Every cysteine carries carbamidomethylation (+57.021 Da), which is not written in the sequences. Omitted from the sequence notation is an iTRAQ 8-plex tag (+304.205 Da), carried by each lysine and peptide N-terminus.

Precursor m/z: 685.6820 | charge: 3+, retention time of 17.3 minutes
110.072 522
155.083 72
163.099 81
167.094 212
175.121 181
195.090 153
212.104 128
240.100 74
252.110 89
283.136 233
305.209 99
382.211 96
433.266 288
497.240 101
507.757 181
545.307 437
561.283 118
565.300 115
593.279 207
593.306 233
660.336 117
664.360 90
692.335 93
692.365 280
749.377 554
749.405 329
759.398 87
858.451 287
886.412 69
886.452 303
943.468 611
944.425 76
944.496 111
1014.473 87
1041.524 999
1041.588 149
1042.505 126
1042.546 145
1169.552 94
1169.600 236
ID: QCVGHGAPGGAVDEQLR (confident)
Modified residues: only the fixed ones
Chemical formula: C78[13C]7H139N28[15N]O28S
Calculated mass: 2054.0270 Da
Precursor mass error: -1.4 ppm
Share of listed intensity explained: 65%
Bonds covered: 12 of 16
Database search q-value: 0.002
Precursor neutral mass: 2054.024 Da
Residues the ladder does not order: G9-A11, E14-L16
Annotation:
ion	m/z
y1	175.12
y4	545.31
y5	660.34
y6	759.40
y9	944.50
y10	1041.52
y12	1169.60
b1	433.27
b2	593.31
b3	692.37
b4	749.41
b5	886.45
b6	943.47
b7 2+	507.76
a2	565.30
int(PG)	155.08
int(PGG)	212.10
int(GHG)	252.11
int(PGGAV)	382.21
int(PGGAVD)	497.24
Imm-H	110.07

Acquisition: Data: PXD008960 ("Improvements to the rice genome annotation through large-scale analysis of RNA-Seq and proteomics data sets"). The sample derives from Oryza sativa. Cleaved with trypsin.